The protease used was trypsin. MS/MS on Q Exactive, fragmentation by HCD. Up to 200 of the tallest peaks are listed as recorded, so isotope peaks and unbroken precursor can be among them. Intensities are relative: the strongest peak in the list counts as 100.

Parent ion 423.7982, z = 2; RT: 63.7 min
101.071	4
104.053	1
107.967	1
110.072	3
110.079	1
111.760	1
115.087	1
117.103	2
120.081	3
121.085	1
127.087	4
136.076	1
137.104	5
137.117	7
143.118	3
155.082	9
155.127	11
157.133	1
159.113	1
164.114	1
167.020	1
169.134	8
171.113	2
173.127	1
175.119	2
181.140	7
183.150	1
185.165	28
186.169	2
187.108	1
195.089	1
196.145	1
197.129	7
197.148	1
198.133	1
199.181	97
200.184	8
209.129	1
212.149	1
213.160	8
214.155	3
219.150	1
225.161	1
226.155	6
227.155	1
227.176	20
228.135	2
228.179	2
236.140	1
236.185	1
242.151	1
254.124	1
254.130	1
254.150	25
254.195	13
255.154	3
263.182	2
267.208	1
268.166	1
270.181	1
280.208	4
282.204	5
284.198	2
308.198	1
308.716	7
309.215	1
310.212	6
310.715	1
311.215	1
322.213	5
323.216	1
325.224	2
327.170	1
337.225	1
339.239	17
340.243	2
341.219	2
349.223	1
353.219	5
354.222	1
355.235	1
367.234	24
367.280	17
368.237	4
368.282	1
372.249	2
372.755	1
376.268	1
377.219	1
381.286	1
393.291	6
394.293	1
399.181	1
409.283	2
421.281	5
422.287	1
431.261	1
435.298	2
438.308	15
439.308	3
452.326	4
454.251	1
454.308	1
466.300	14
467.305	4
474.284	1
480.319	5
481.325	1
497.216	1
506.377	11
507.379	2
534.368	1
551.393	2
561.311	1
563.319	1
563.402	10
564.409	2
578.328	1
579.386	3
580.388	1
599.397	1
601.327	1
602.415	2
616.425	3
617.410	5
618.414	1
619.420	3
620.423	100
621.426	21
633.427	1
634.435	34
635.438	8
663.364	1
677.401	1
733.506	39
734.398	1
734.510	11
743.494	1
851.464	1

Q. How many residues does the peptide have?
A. 7 amino acid residues.

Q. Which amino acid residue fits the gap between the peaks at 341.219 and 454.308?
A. Subtraction gives 113.089, which matches the residue mass of leucine or isoleucine (L/I) (113.084).

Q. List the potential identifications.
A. LVQLLVR(+6)
P(correct): 99%

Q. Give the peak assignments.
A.
101.07: immonium Q
164.11: y1-NH3
181.14: y1
185.17: a2
186.17: a2 isotope
213.16: b2
263.18: y2-NH3
280.21: y2
341.22: b3
355.24: internal-QLL
376.27: y3-NH3
393.29: y3
394.29: y3 isotope
454.31: b4
506.38: y4
507.38: y4 isotope
617.41: y5-NH3
618.41: y5-NH3 isotope
634.44: y5
635.44: y5 isotope
733.51: y6
734.51: y6 isotope

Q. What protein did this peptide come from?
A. Catenin beta-1 (CTNNB1, P35222), residues 536 to 542; number of other genes with the same peptide: 1.

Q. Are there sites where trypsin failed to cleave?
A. No site was missed.

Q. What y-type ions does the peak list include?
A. y1, y2, y3, y4, y5 and y6.

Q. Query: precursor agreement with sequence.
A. The m/z calculates to 423.7970, so the error is +2.9 ppm.